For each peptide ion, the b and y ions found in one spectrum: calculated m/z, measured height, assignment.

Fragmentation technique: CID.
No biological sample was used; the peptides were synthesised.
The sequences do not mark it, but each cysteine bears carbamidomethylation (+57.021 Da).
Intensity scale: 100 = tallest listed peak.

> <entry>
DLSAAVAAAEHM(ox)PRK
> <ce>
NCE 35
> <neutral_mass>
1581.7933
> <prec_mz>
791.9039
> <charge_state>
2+
229.118   1 b2
303.214   1 y2
316.150   3 b3
387.187   3 b4
400.267   33 y3
458.225   26 b5
478.243   2 y8++
513.761   9 y9++
547.302   39 y4
557.293   21 b6
563.295   12 y10++
592.274   4 b12++
598.814   10 y11++
628.330   22 b7
634.332   15 y12++
677.848   37 y13++
684.361   61 y5
699.367   21 b8
718.851   28 b14++
734.390   65 y14++
770.404   71 b9
813.404   39 y6
884.441   57 y7
899.447   17 b10
955.478   64 y8
1026.515   100 y9
1036.506   36 b11
1125.583   31 y10
1183.541   34 b12
1196.620   13 y11
1267.658   5 y12
1280.594   1 b13
1354.690   1 y13
1436.695   2 b14

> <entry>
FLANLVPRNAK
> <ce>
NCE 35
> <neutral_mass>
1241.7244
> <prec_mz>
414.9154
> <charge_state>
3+
147.113   1 y1
166.600   1 y3++
218.150   1 y2
261.160   9 b2
293.177   1 y5++
332.193   1 y3
332.197   1 b3
342.711   2 y6++
399.253   2 y7++
446.240   1 b4
456.275   5 y8++
456.277   5 b8++
488.294   1 y4
491.793   100 y9++
513.298   1 b9++
548.335   7 y10++
548.817   6 b10++
559.324   1 b5
585.347   1 y5
658.392   1 b6
684.415   1 y6
755.445   1 b7
797.499   1 y7

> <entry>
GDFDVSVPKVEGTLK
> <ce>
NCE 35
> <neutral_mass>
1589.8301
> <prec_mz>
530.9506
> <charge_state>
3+
173.056   5 b2
260.197   1 y2
274.158   1 y5++
320.124   3 b3
323.692   1 y6++
361.245   1 y3
387.740   1 y7++
418.266   2 y4
435.151   3 b4
436.266   26 y8++
485.800   7 y9++
522.772   1 b10++
529.316   1 y10++
534.219   1 b5
547.309   1 y5
578.850   35 y11++
587.293   1 b11++
621.251   2 b6
636.364   42 y12++
646.377   1 y6
666.328   1 b13++
709.898   100 y13++
720.320   1 b7
722.870   1 b14++
767.412   1 y14++
774.472   1 y7
817.373   1 b8
871.525   4 y8
970.593   1 y9

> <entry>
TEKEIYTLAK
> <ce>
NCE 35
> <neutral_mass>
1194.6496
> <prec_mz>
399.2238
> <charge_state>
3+
147.113   5 y1
166.121   1 y3++
180.100   1 b3++
216.644   11 y4++
218.150   12 y2
231.098   17 b2
244.621   2 b4++
298.176   31 y5++
301.163   12 b5++
331.234   33 y3
354.718   4 y6++
382.695   28 b6++
419.239   10 y7++
432.282   100 y4
433.219   34 b7++
483.287   45 y8++
488.235   10 b4
489.761   6 b8++
525.279   2 b9++
547.808   18 y9++
595.345   37 y5
601.319   30 b5
708.429   1 y6
764.383   8 b6
837.472   2 y7
865.430   2 b7
978.514   1 b8

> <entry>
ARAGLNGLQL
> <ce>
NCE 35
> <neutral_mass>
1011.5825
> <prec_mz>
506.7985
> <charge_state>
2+
228.146   4 b2
235.148   1 b5++
260.160   16 y2
292.169   1 b6++
299.183   3 b3
320.680   2 b7++
356.204   3 b4
373.245   2 y3
377.222   26 b8++
430.266   3 y4
441.251   100 b9++
469.288   8 b5
471.280   1 y9++
544.309   4 y5
583.331   9 b6
640.353   10 b7
657.393   1 y6
714.414   1 y7
753.437   53 b8
785.452   5 y8
881.495   11 b9
941.553   1 y9

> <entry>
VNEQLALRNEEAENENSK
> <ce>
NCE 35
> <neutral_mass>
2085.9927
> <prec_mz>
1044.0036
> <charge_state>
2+
343.161   4 b3
348.188   13 y3
471.220   3 b4
477.230   10 y4
525.223   1 y9++
582.244   1 y10++
584.304   5 b5
584.309   5 b10++
591.273   42 y5
655.341   6 b6
660.295   1 y11++
684.349   5 b12++
720.316   16 y6
752.355   4 y13++
768.425   5 b7
791.353   50 y7
808.897   2 y14++
870.413   10 b15++
872.927   37 y15++
920.396   28 y8
924.526   36 b8
927.435   3 b16++
937.448   16 y16++
970.951   13 b17++
994.469   15 y17++
1038.569   4 b9
1049.438   1 y9
1163.481   20 y10
1167.612   51 b10
1296.654   100 b11
1319.582   25 y11
1367.691   51 b12
1432.666   10 y12
1496.734   85 b13
1503.703   24 y13
1610.777   21 b14
1616.787   8 y14
1739.819   39 b15
1744.846   1 y15
1853.862   13 b16
1873.889   1 y16
1940.894   3 b17

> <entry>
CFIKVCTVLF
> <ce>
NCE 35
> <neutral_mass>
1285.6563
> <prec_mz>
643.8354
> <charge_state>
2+
279.170   19 y2
308.106   3 b2
378.239   1 y3
404.696   1 b6++
421.190   7 b3
455.220   3 b7++
479.286   3 y4
504.754   47 b8++
549.285   4 b4
561.296   100 b9++
563.820   3 y9++
639.317   1 y5
648.354   2 b5
738.385   2 y6
808.384   5 b6
866.480   5 y7
909.432   4 b7
979.565   5 y8
1008.501   53 b8
1121.585   6 b9
1126.633   1 y9

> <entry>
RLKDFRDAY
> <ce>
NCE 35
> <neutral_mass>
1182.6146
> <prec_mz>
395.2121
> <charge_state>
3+
182.081   34 y1
199.647   1 b3++
253.118   15 y2
257.161   25 b4++
270.192   9 b2
330.695   3 b5++
336.161   2 y5++
368.145   2 y3
398.287   2 b3
408.746   8 b6++
457.722   9 y7++
466.259   77 b7++
501.778   100 b8++
513.314   11 b4
514.264   3 y8++
524.246   6 y4
660.383   1 b5
671.315   14 y5
786.342   5 y6
914.437   1 y7

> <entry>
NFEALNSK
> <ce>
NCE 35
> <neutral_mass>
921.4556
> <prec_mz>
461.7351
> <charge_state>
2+
147.113   1 y1
231.140   1 y4++
234.145   51 y2
262.119   42 b2
331.179   1 y6++
348.188   11 y3
391.161   15 b3
404.714   14 y7++
461.272   1 y4
462.198   1 b4
532.309   35 y5
575.282   4 b5
661.352   100 y6
689.325   2 b6
776.357   1 b7
808.420   2 y7

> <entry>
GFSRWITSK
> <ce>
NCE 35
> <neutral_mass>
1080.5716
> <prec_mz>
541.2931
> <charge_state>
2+
205.097   3 b2
234.145   30 y2
292.129   2 b3
335.193   48 y3
374.200   1 b6++
395.732   2 y6++
424.724   4 b7++
439.248   15 y7++
448.230   19 b4
448.277   19 y4
468.240   2 b8++
512.782   7 y8++
634.310   23 b5
634.356   23 y5
747.394   100 b6
790.457   3 y6
848.441   75 b7
877.489   15 y7
935.473   48 b8

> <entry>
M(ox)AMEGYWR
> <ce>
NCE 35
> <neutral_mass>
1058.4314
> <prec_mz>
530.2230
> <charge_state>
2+
175.119   7 y1
219.080   31 b2
291.145   1 y4++
350.120   39 b3
361.198   20 y2
421.187   8 y6++
479.163   28 b4
524.262   17 y3
536.184   1 b5
581.283   64 y4
699.248   10 b6
710.326   100 y5
841.366   81 y6
885.327   6 b7
912.403   9 y7